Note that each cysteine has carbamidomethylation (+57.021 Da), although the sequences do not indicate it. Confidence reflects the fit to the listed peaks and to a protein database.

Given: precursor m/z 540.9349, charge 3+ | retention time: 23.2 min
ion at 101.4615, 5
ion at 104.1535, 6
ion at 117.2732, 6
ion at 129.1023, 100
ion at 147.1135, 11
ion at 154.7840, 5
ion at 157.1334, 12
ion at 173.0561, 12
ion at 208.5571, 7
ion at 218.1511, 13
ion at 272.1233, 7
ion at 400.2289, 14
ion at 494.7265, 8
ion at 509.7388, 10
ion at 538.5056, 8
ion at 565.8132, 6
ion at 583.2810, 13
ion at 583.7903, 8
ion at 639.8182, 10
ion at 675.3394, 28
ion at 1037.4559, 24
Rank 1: DGVALKCEESGKEAK
Estimated confidence: 99%
Alternative assignments: none close
Modified residues: only the fixed ones
Mass error: +0.2 ppm
Explained intensity: 69%
Cleavages seen: 7 of 14
Protein match: Probable gluconokinase (IDNK, Q5T6J7)
Residues: 99-113
Species: Homo sapiens
Measured neutral mass: 1619.783 Da
Residues whose order the peaks leave open: D1-G2, C7-E13
Annotation: 129.1023 = y1-H2O, 675.3394 = y12²⁺, 1037.4559 = y9, 583.2810 = y10²⁺, 218.1511 = y2, 173.0561 = b2, 147.1135 = y1, 639.8182 = y11²⁺, 272.1233 = b3

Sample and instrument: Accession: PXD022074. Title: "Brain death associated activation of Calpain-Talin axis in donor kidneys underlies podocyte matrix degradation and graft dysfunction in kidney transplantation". Sample from Homo sapiens. The sample: run type: fraction series; material: kidney cortex biopsy, pooled; fraction: gel slice 20. The protease used was trypsin. Measured on Q Exactive HF.